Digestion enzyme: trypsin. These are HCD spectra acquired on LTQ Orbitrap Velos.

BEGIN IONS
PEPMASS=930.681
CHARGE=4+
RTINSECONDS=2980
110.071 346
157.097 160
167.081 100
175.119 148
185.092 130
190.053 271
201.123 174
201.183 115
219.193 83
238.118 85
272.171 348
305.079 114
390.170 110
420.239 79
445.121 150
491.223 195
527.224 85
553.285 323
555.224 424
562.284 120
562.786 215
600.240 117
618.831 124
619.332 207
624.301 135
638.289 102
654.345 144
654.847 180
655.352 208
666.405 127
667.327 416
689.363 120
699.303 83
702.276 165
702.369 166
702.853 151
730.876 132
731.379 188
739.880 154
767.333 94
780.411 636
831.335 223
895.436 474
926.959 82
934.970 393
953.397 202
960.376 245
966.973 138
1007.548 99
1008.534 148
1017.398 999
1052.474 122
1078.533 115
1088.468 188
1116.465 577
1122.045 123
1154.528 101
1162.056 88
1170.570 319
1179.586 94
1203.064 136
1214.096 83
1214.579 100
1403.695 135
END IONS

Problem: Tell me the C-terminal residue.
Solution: The residue is arginine (R).

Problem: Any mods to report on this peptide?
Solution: Yes, it carries acetylation on the N-terminus, oxidation on M1 and oxidation on M17.

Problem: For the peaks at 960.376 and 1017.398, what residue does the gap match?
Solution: The distance between the peaks is 57.022, which fits the residue mass of glycine (G), 57.021.

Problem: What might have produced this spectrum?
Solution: (+42.01)-M(+15.99)DIHFEEGVLSPSATDM(+15.99)RPEPPNSLDLNGSHPR [99%]

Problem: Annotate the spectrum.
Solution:
* 110.071 = Imm-H
* 157.097 = int(GV)
* 167.081 = int(SP-H2O)
* 175.119 = y_1
* 185.092 = int(SP)
* 190.053 = b_1
* 201.123 = int(LS)
* 272.171 = y_2
* 305.079 = b_2
* 390.170 = a_3
* 491.223 = b_4-CH4SO
* 527.224 = a_4
* 553.285 = y_5
* 555.224 = b_4
* 624.301 = int(PPNSLD)
* 638.289 = b_5-CH4SO
* 667.327 = y_6
* 767.333 = b_6-CH4SO
* 780.411 = y_7
* 831.335 = b_6
* 895.436 = y_8
* 934.970 = y_17-CH4SO++
* 953.397 = b_8-CH4SO
* 960.376 = b_7
* 966.973 = y_17++
* 1008.534 = y_9
* 1017.398 = b_8
* 1052.474 = b_9-CH4SO
* 1078.533 = y_10-NH3
* 1088.468 = a_9
* 1116.465 = b_9
* 1403.695 = y_13

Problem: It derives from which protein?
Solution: Protein prune homolog 2 (Prune2, Q5BJR4, Rattus norvegicus), residues 1 to 33; it is shared, with other genes numbering 1.